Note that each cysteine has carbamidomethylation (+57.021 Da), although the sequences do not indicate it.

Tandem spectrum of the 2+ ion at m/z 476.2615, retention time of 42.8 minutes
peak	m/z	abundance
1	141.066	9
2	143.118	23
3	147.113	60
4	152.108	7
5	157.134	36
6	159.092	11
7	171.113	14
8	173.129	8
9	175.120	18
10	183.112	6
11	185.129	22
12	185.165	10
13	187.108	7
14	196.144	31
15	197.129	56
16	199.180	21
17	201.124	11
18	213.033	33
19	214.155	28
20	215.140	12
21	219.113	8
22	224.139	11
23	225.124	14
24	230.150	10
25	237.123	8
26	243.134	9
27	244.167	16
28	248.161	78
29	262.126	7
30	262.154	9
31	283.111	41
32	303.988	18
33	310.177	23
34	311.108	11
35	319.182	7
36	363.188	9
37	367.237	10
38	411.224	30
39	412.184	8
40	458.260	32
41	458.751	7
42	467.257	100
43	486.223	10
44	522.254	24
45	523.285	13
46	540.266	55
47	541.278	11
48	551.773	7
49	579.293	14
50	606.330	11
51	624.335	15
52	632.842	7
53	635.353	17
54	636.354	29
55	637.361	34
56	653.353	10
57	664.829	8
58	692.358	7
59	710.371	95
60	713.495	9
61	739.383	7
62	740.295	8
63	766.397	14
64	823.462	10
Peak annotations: 147.113 y1; 214.155 a2; 224.139 b2-H2O; 225.124 b2-NH3; 262.126 y4-NH3++; 310.177 y2; 411.224 y3; 467.257 precursor-H2O++; 522.254 y4-H2O; 523.285 b5-H2O; 540.266 y4; 624.335 b6-H2O; 653.353 y5; 692.358 y6-H2O; 710.371 y6; 823.462 y7
Possible peptides:
1. QLGLETYK	0.99
Modifications: none
Chemical formula: C43H70N10O14
Error: +1.2 ppm
Cleavages seen: 7 of 7
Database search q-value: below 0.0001

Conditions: Species sampled: Bos taurus. Sample conditions: material: testes parenchyma. Proteins were cut into peptides with trypsin. Instrument: Q Exactive; fragmentation: HCD.